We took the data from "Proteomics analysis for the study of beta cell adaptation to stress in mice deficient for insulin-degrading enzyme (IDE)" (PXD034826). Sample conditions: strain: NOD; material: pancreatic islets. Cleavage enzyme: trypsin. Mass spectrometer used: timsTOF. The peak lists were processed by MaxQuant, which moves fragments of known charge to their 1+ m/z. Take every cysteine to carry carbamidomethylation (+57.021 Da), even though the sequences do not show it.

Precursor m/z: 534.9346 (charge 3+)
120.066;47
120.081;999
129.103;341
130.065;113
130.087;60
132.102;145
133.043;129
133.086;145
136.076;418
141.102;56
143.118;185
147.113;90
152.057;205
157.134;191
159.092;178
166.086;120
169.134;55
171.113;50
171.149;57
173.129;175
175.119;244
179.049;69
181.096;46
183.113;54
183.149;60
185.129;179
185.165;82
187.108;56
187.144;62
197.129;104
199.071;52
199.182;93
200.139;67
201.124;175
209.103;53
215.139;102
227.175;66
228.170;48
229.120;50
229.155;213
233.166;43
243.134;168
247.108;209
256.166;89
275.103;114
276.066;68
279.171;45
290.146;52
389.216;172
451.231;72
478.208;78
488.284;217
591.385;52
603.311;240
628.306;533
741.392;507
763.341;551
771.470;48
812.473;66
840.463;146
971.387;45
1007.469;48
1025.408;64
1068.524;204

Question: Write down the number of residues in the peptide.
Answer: It has 13 residues.

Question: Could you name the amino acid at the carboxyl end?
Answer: R = arginine.

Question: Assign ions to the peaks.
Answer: {"175.119": "y1", "290.146": "y2", "389.216": "y3", "488.284": "y4", "603.311": "y5", "763.341": "y6", "628.306": "b5", "741.392": "b6", "840.463": "b7", "133.043": "Imm-C(cam)"}

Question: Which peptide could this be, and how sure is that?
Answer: NRLEDLVCDVVDR (99%)